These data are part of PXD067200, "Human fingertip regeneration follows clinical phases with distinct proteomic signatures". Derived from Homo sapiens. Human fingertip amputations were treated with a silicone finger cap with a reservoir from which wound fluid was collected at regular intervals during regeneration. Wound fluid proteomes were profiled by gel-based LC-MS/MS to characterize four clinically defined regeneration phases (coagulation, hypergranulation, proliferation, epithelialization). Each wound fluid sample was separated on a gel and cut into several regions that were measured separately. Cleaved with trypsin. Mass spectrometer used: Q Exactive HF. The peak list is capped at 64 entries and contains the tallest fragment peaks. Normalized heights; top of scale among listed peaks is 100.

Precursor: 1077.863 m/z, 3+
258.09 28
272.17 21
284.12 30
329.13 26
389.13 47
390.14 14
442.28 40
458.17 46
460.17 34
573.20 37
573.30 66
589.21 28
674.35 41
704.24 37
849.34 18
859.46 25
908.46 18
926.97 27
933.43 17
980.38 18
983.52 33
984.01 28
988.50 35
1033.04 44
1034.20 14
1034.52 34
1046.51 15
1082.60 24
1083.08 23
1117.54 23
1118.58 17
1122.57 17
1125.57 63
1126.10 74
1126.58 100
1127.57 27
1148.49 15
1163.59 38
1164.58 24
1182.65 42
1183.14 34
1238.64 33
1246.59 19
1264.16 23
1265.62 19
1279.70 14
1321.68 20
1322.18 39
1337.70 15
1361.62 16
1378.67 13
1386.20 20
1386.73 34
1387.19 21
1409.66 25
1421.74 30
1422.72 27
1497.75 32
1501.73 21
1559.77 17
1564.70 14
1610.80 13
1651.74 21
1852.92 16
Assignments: 573.30 (y5) | 674.35 (y6 +T) | 984.01 (y16(2+)) | 1083.08 (y18(2+) +VV) | 1126.58 (y19(2+) +S) | 1183.14 (y20(2+) +L) | 1322.18 (y22(2+) +DY) | 389.13 (b3 +MPC(cam)) | 460.17 (b4 +A) | 589.21 (b5 +E) | 704.24 (b6 +D) | 980.38 (b8 +YL) | 1378.67 (b23(2+)) | 1321.68 (y11-17) | 1148.49 (b10-18) | 329.13 (int(PC(cam)A)) | 458.17 (int(PC(cam)AE)) | 573.20 (int(PC(cam)AED))
Call: MPC(cam)AEDYLSVVLNQLC(cam)VLHEK(cm)TPVSDR
Estimated confidence: unlikely
Lower-ranked matches: none